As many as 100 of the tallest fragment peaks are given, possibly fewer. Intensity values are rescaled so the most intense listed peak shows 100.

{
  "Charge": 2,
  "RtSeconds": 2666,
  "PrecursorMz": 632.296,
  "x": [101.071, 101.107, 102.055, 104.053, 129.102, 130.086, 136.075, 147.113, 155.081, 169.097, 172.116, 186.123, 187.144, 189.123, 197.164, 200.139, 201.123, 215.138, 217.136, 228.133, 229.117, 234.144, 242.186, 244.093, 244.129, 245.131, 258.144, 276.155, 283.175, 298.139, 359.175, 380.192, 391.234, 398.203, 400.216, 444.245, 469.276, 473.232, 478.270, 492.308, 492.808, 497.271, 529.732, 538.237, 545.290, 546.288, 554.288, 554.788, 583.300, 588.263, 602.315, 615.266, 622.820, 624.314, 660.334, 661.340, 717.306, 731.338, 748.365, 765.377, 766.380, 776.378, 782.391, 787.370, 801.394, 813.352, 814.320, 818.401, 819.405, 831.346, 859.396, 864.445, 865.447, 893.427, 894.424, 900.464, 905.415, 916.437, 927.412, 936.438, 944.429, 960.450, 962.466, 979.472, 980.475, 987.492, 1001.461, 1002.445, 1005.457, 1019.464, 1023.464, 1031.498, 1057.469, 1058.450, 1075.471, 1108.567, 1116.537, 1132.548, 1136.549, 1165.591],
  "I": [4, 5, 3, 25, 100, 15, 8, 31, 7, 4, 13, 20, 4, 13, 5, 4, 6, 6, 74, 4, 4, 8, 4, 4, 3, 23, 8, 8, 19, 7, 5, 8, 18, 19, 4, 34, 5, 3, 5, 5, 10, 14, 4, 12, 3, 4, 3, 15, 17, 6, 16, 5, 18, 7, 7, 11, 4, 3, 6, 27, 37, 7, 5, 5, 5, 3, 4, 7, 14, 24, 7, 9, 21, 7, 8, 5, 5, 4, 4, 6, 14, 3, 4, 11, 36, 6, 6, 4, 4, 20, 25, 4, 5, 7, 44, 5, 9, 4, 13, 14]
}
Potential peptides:
1) MLNEDKQTDIG (99%)
Molecular formula: C51H86N14O21S; Bonds covered: 8 of 10; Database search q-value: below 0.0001; From protein: Outer membrane protein assembly factor BamD (bamD, A0A3E4I3B8); Taxon: Bacteroides intestinalis; Order not fixed by the main ion series: D5-K6, I10-G11
Fragment matches:
Imm-Q: 101.071
Imm-K: 101.107
Imm-E: 102.055
Imm-M: 104.053
y2: 189.123
a2: 217.136
b2: 245.131
b3: 359.175
int DKQT: 473.232
b9^2: 538.237
b6: 731.338
y7: 776.378
b7: 859.396
y8: 905.415
b8: 960.450
y9-18: 1001.461
y9: 1019.464
b9-18: 1057.469
b9-17: 1058.450
b9: 1075.471
y10: 1132.548
Probable co-eluting peptide: KIEETADLMSK [z=2] - y1 147.113, y2 234.144, b2 242.186, y4 478.270, y7 765.377, y8 894.424, b8 900.464, y9 1023.464, y10 1136.549

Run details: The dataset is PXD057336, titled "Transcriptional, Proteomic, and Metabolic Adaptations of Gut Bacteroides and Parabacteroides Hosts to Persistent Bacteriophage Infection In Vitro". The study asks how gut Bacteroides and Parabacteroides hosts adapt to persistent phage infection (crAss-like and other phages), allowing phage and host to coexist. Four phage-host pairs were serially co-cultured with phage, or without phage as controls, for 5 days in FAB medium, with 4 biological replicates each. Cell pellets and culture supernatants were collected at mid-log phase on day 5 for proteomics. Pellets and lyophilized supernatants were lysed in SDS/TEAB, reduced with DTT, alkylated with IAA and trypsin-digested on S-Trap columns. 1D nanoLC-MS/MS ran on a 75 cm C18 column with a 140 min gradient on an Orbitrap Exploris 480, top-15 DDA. Proteins were subjected to digestion with trypsin. Instrument and fragmentation method: Orbitrap Exploris 480, HCD.